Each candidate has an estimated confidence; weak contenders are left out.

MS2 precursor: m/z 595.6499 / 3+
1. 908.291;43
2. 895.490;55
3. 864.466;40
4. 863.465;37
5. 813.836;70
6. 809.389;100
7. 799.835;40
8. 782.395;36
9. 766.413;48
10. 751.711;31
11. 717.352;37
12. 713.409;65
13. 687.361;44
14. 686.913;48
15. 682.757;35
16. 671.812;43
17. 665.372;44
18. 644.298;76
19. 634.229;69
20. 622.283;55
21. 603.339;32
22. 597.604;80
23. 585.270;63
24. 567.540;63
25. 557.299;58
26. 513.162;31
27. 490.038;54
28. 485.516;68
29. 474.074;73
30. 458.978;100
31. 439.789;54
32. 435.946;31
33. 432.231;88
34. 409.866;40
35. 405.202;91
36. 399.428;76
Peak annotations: 809.389 -> b7, 405.202 -> b7++, 432.231 -> y7++, 766.413 -> y6, 665.372 -> y5, 864.466 -> y7 isotope, 863.465 -> y7
Top candidate: VHPVFDNLPTTIFER
Confidence: 90%
Error: +1.2 ppm
Backbone bonds with an ion: 4 of 14
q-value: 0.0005
Source protein: Aspartate aminotransferase (CCNA_00775, A0A0H3C4K9)
Protein positions: 2-16
Measured neutral mass: 1783.928 Da

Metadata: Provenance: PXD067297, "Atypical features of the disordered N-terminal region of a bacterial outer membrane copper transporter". Sample source (organism): Caulobacter vibrioides NA1000. Sample conditions: strain: NA1000; medium: PYE. Proteins were digested with trypsin. Acquisition was done on timsTOF Pro.